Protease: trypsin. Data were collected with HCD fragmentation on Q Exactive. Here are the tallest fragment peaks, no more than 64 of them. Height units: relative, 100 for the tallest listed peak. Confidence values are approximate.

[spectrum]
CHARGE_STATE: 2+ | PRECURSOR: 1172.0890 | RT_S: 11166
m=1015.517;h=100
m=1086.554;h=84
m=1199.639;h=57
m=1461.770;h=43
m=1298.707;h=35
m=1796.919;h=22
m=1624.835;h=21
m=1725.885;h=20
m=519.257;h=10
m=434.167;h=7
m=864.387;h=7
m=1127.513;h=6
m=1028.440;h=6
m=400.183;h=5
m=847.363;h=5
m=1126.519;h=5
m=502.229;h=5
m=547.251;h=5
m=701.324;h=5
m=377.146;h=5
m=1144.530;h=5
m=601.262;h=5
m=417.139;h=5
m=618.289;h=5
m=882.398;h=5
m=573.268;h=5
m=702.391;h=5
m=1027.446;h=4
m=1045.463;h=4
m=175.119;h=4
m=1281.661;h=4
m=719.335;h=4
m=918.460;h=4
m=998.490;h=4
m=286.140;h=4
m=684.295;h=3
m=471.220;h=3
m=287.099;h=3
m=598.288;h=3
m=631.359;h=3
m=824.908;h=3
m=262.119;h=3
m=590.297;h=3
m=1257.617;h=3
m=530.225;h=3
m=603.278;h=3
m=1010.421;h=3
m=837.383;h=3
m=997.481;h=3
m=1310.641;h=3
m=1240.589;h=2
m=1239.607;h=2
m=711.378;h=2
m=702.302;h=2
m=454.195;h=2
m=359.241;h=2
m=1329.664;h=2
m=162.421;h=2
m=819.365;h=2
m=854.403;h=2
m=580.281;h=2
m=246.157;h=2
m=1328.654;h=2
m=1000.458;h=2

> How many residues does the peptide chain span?
Length: 22 residues.

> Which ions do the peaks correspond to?
m/z 175.119: y1+
m/z 246.157: y2+
m/z 262.119: b2+
m/z 286.140: internal DGI
m/z 287.099: internal NDG
m/z 359.241: y3+
m/z 377.146: b3+
m/z 400.183: internal NDGI
m/z 417.139: b4-NH3+
m/z 434.167: b4+
m/z 519.257: a5+
m/z 530.225: b5-NH3+
m/z 547.251: b5+
m/z 590.297: a6+
m/z 601.262: b6-NH3+
m/z 618.289: b6+
m/z 631.359: y6+
m/z 701.324: b7-H2O+
m/z 702.391: y7+
m/z 719.335: b7+
m/z 854.403: a8+
m/z 864.387: b8-H2O+
m/z 882.398: b8+
m/z 918.460: y9+
m/z 998.490: y10-NH3+
m/z 1015.517: y10+
m/z 1027.446: b9-H2O+
m/z 1028.440: b9-NH3+
m/z 1045.463: b9+
m/z 1086.554: y11+
m/z 1126.519: b10-H2O+
m/z 1127.513: b10-NH3+
m/z 1144.530: b10+
m/z 1199.639: y12+
m/z 1239.607: b11-H2O+
m/z 1240.589: b11-NH3+
m/z 1257.617: b11+
m/z 1298.707: y13+
m/z 1310.641: b12-H2O+
m/z 1328.654: b12+
m/z 1329.664: b12+ M+1
m/z 1461.770: y14+
m/z 1624.835: y15+
m/z 1725.885: y16+
m/z 1796.919: y17+

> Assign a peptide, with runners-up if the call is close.
FNDGIATYYVIAPSEASANLAR
Chance of being right: 99%